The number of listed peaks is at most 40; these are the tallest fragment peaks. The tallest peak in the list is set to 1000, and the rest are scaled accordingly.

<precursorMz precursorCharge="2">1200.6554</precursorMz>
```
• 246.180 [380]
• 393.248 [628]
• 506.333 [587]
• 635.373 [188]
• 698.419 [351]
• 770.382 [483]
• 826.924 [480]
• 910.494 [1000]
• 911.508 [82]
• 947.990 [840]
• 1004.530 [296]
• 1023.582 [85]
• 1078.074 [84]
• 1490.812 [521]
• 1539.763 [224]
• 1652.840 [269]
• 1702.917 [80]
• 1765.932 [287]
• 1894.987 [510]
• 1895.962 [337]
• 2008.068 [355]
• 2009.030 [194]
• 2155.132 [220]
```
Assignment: SELIRVPDIGSGEGEIIELFVK
Conf.: 90%
PTMs: none
Elemental formula: C108H178N26O35
Matched intensity: 93%
Bond coverage: 9 of 21
From protein: Acetyltransferase component of pyruvate dehydrogenase complex (aceF, Q88QZ6)
Location: 2-23
Measured neutral mass: 2399.296 Da
Residues whose order the peaks leave open: S1-V6, P7-D8, G10-E15, V21-K22
Ion assignments:
246.180: y2+
393.248: y3+
506.333: y4+
635.373: y5+
1490.812: y14+
1702.917: y16+
698.419: b6+
910.494: b8+
1023.582: b9+
1539.763: b15+
770.382: b15++
1652.840: b16+
826.924: b16++
1765.932: b17+
1894.987: b18+
947.990: b18++
2008.068: b19+
1004.530: b19++
2155.132: b20+
1078.074: b20++

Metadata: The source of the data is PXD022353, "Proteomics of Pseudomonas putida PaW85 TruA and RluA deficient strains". Species: Pseudomonas putida KT2440. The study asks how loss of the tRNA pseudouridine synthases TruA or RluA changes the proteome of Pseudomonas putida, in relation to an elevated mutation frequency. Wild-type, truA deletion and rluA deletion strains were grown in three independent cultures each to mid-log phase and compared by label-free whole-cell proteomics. Cells grown in M9 glucose + casamino acids to mid-log (OD580 ~1.0); whole-cell proteome trypsin digested; label-free LC-MS/MS on Agilent 1200 nanoLC with LTQ Orbitrap XL; MaxQuant/Perseus quantification. Experimental condition: strain: PaW85 (KT2440 isogenic); material: whole cells; genotype: truA deletion; medium: M9 glucose + casamino acids; time: mid-log phase. The digestion used trypsin. Run on LTQ Orbitrap XL.